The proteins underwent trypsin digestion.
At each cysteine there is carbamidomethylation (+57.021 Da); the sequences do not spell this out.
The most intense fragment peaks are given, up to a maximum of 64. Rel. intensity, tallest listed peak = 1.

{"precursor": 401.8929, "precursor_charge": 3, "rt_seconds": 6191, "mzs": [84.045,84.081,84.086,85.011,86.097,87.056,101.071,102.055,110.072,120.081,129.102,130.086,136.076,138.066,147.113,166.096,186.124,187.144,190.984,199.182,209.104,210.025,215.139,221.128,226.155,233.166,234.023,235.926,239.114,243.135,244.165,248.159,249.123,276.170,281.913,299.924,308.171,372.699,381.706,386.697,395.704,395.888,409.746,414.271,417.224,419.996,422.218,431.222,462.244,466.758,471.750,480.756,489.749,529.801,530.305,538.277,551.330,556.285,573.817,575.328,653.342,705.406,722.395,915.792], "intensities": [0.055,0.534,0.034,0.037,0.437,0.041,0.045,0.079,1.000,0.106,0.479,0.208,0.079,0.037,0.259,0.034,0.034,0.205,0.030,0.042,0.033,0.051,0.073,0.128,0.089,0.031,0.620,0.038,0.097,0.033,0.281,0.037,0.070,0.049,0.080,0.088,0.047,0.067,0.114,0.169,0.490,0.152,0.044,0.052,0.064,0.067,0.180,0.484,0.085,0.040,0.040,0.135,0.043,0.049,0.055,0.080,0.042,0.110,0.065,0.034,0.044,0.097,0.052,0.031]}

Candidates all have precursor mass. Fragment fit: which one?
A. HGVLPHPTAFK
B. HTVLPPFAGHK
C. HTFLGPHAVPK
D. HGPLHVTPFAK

C: HTFLGPHAVPK.

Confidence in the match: firm
Peaks accounted for:
m/z 110.072: Imm-H
m/z 84.081: Imm-K-NH3
m/z 395.704: b7^2+
m/z 431.222: b8^2+
m/z 129.102: y1-H2O
m/z 86.097: Imm-L/I
m/z 244.165: y2
m/z 147.113: y1
m/z 130.086: y1-NH3
m/z 422.218: b8-H2O^2+
m/z 386.697: b7-H2O^2+
m/z 395.888: precursor-H2O^3+
m/z 480.756: b9^2+
m/z 221.128: internal-TF-CO
m/z 556.285: b5
m/z 120.081: Imm-F
m/z 705.406: y7
m/z 239.114: b2
m/z 226.155: y2-H2O
m/z 538.277: b5-H2O
m/z 249.123: internal-TF
m/z 414.271: y4
m/z 276.170: y5^2+
m/z 308.171: internal-HAV
m/z 653.342: b6
m/z 409.746: y8^2+
m/z 551.330: y5
m/z 471.750: b9-H2O^2+
m/z 209.104: internal-HA